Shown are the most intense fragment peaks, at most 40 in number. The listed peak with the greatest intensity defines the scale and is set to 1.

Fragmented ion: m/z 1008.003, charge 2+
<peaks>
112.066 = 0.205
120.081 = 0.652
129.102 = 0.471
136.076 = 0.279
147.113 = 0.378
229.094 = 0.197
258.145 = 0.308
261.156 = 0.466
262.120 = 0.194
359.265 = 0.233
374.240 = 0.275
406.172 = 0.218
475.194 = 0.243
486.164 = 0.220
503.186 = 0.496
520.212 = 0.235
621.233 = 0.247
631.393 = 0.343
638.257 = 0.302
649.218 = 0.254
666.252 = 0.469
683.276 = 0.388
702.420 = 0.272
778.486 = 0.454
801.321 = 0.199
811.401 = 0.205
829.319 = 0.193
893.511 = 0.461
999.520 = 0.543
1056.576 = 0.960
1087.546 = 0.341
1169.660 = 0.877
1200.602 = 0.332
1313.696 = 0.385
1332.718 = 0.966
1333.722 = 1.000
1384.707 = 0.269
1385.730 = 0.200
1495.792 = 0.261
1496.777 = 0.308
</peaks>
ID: SGFNNYYLYDFSGKLVK
Confidence in the match: 0.99
Chemical formula: C96H135N21O27
Theoretical neutral mass: 2013.9836 Da
Bonds covered: 9 of 16
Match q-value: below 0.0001
From protein: Dipeptidyl-peptidase IV (Celly_3275, F0RF75)
Location: 318-334
Protein's organism: Cellulophaga lytica
Stretches of unproven order: S1-N4, F11-K14, L15-V16
Annotation:
y1: 147.113
y3: 359.265
y7: 778.486
y8: 893.511
y9: 1056.576
y10: 1169.660
y11: 1332.718
y12: 1495.792
b4: 406.172
b5: 520.212
b6: 683.276
y1-H2O: 129.102
b5-NH3: 503.186
b6-NH3: 666.252
b7-NH3: 829.319
int(NN): 229.094
int(FN): 262.120
imm. F: 120.081
imm. Y: 136.076
y11 isotope: 1333.722

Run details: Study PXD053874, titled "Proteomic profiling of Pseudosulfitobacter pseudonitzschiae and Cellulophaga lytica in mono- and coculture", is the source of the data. The study covers Cellulophaga lytica and Pseudosulfitobacter pseudonitzschiae. The digest was prepared with trypsin. Measured on Orbitrap Exploris 480 (HCD).